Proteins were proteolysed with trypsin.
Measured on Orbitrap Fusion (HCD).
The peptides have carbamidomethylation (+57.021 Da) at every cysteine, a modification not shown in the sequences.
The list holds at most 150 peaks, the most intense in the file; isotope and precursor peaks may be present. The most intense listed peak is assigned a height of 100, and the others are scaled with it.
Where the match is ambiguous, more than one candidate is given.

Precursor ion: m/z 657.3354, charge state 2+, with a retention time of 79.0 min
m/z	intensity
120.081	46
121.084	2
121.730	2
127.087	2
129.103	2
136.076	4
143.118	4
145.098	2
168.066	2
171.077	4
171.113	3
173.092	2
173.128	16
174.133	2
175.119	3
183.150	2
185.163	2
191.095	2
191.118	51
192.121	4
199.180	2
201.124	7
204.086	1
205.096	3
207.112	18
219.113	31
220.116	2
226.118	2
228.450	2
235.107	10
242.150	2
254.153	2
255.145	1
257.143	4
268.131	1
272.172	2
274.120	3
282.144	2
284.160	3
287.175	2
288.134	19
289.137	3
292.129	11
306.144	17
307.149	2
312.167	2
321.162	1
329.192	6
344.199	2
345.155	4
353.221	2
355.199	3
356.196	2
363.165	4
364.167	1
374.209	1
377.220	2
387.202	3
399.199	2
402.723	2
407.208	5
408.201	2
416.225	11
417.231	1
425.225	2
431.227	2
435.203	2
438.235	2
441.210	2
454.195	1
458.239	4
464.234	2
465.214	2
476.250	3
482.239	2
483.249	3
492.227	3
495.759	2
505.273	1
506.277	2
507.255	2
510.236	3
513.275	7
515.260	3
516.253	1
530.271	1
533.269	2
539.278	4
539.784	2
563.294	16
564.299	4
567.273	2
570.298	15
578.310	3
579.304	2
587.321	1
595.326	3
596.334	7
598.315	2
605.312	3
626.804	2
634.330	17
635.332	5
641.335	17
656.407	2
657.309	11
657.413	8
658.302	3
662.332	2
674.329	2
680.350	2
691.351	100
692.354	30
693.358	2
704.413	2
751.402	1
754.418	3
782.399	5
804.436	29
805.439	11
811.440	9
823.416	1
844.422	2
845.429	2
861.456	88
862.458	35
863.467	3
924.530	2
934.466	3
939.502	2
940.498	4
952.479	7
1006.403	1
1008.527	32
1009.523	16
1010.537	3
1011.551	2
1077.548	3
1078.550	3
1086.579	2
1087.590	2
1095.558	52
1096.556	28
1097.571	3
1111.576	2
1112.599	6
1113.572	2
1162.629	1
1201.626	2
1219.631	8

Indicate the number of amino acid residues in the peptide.
Residues: 13.

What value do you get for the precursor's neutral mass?
In daltons, 1312.656, from (m/z − 1.00728) × 2.

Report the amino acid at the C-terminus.
The residue is arginine (R).

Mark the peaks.
175.12,y1
272.17,y2
329.19,y3
416.23,y4
563.29,y5
634.33,y6
691.35,y7
804.44,y8
402.72,y8^2+
861.46,y9
431.23,y9^2+
1008.53,y10
1095.56,y11
219.11,b2
306.14,b3
510.24,b5
255.15,y2-NH3
312.17,y3-NH3
399.20,y4-NH3
674.33,y7-NH3
844.42,y9-NH3
495.76,y10-H2O^2+
1077.55,y11-H2O
539.28,y11-H2O^2+
288.13,b3-H2O
435.20,b4-H2O
492.23,b5-H2O
605.31,b6-H2O
662.33,b7-H2O
191.12,a2
482.24,a5
143.12,int(GL-CO)
171.11,int(GL)
205.10,int(FG)
207.11,int(FS-CO)
235.11,int(FS)
242.15,int(LGA)
274.12,int(SFG-H2O)
292.13,int(SFG)
363.17,int(GAFS)
120.08,imm(F)
121.08,imm(F) isotope
192.12,a2 isotope
220.12,b2 isotope
289.14,b3-H2O isotope
307.15,b3 isotope
364.17,int(GAFS) isotope
417.23,y4 isotope
539.78,y11-H2O^2+ isotope
564.30,y5 isotope
635.33,y6 isotope
692.35,y7 isotope
693.36,y7 2nd isotope
805.44,y8 isotope
845.43,y9-NH3 isotope
862.46,y9 isotope
863.47,y9 2nd isotope
1009.52,y10 isotope
1078.55,y11-H2O isotope
1096.56,y11 isotope

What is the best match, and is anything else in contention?
AFSFGLGAFSGPR, 99%

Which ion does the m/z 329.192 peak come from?
You are looking at y3 at m/z 329.192, which corresponds to the last 3 residues (GPR), charge 1+.